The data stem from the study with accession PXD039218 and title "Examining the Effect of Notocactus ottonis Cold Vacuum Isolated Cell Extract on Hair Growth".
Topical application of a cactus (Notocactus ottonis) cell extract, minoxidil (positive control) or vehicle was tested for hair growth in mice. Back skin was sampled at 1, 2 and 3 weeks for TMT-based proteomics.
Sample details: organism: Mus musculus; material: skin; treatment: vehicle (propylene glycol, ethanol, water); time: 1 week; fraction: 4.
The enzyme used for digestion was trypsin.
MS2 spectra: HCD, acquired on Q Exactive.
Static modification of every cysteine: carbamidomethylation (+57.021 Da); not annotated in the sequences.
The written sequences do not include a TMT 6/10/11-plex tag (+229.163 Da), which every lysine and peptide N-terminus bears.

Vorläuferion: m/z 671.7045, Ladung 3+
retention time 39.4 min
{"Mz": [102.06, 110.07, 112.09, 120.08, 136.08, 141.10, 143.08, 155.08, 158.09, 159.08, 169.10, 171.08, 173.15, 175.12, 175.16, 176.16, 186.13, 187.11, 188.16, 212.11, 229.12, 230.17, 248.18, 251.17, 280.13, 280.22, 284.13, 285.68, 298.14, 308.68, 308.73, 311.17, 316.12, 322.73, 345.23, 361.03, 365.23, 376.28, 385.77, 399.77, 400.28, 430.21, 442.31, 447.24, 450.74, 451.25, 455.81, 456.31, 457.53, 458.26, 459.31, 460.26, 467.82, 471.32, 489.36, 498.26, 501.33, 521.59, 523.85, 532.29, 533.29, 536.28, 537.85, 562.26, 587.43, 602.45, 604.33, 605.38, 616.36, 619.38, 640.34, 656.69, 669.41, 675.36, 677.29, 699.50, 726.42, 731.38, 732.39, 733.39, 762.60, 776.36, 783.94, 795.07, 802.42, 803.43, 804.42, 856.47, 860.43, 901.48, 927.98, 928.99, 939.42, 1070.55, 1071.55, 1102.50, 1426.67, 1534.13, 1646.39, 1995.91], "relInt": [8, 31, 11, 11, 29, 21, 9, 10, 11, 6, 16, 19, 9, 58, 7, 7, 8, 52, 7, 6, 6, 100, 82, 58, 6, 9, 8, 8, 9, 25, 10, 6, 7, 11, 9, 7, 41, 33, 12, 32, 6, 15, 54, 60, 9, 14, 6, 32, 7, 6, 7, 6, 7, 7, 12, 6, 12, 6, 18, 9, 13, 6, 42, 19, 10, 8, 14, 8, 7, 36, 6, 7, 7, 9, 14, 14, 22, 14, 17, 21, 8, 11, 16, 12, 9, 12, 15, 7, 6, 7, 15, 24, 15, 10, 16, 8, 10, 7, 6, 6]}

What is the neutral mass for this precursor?
2012.092 Da [(m/z − 1.00728) × 3].

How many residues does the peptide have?
A total of 14 residues.

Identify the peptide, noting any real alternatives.
KGPGLYYVDDNGTR
Confidence: 99%

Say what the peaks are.
tag ion 230.17
y4 447.24
y1 175.12
b6++ 537.85
b7++ 619.38
b4++ 399.77
b5++ 456.31
Imm-Y 136.08
b9++ 726.42
y5 562.26
b10++ 783.94
y4-NH3 430.21
y8 939.42
y6 677.29
y1-NH3 158.09
b2++ 322.73
y7 776.36
Imm-R-NH3 112.09
b1 587.43
y13 1426.67
y9 1102.50
int(GPG) 212.11

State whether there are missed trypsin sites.
Yes, 1; the enzyme did not cut after K1.